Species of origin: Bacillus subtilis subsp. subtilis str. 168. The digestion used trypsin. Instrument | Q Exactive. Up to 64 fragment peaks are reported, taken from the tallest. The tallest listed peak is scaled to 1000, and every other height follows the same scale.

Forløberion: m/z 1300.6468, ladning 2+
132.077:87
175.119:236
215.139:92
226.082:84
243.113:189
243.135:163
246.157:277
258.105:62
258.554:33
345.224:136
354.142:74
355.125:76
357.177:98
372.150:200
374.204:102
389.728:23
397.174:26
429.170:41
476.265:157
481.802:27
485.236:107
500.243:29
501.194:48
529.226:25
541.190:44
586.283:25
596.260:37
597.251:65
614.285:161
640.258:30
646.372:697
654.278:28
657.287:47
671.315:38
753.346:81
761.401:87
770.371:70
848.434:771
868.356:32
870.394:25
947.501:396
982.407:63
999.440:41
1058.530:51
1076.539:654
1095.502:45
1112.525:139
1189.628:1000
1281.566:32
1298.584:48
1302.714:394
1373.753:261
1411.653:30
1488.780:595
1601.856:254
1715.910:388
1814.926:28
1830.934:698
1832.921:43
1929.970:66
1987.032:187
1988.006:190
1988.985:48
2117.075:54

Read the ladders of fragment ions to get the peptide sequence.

At charge 2+, a precursor m/z of 1300.6468 gives a neutral mass of 2599.279 Da.

y ions, from the C-terminus, starting at water plus a proton (19.018):
y1 175.119: +156.101 = R
y2 246.157: +71.038 = A
y3 345.224: +99.067 = V
y4 476.265: +131.041 = M
y6 646.372: +170.107 = a gap that may be A + V, or G + L/I (this step gives no order)
y7 761.401: +115.029 = D
y8 848.434: +87.033 = S
y9 947.501: +99.067 = V
y10 1076.539: +129.038 = E
y11 1189.628: +113.089 = L/I
y12 1302.714: +113.086 = L/I
y13 1373.753: +71.039 = A
y14 1488.780: +115.027 = D
y15 1601.856: +113.076 = L/I
y16 1715.910: +114.054 = N
y17 1830.934: +115.024 = D
y? 1987.032: +156.098 = a gap that may be R, or G + V (this step gives no order)
From: last y ion; to: whole peptide (MH+); difference: 613.25 = a gap (residues unknown)

b series | from N-terminus | start H+ (1.007):
b2 243.135: +242.128 = a gap that may be E + L/I, or K + N (this step gives no order)
b3 357.177: +114.042 = N
b4 485.236: +128.059 = Q
b5 614.285: +129.049 = E
b? 770.371: +156.086 = a gap that may be R, or G + V (this step gives no order)
b? 999.440: +229.069 = a gap that may be D + N (this step gives no order)
b? 1112.525: +113.085 = L/I
b? 1298.584: +186.059 = a gap that may be A + D, or E + G (this step gives no order)

Combined: (242.128 Da)NQE(156.086 Da)DNLDALLEVSD(170.107 Da)MVAR. These steps give only the mass of each gap. L is written for L/I.

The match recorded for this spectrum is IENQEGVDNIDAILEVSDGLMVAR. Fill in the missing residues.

242.128 = IE (calculated 242.127)
156.086 = GV (calculated 156.090)
170.107 = GL (calculated 170.106)
Whole peptide: calculated 2599.280 Da, measured 2599.279.

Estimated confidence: 0.99
Assignments:
y1+ 175.12
a2+ 215.14
b2+ 243.14
y2+ 246.16
y3+ 345.22
internal ENQ-H2O 354.14
b3+ 357.18
internal ENQ 372.15
y4+ 476.27
b4+ 485.24
internal ENQE 501.19
a5+ 586.28
b5-NH3+ 597.25
b5+ 614.29
y6+ 646.37
b6-NH3+ 654.28
b7-NH3+ 753.35
y7+ 761.40
b7+ 770.37
y8+ 848.43
y9+ 947.50
b9-NH3+ 982.41
b9+ 999.44
y20++ 1058.53
y10+ 1076.54
b10-NH3+ 1095.50
b10+ 1112.53
y11+ 1189.63
b12-NH3+ 1281.57
b12+ 1298.58
y12+ 1302.71
y13+ 1373.75
y14+ 1488.78
y15+ 1601.86
y16+ 1715.91
y17+ 1830.93
y19+ 1987.03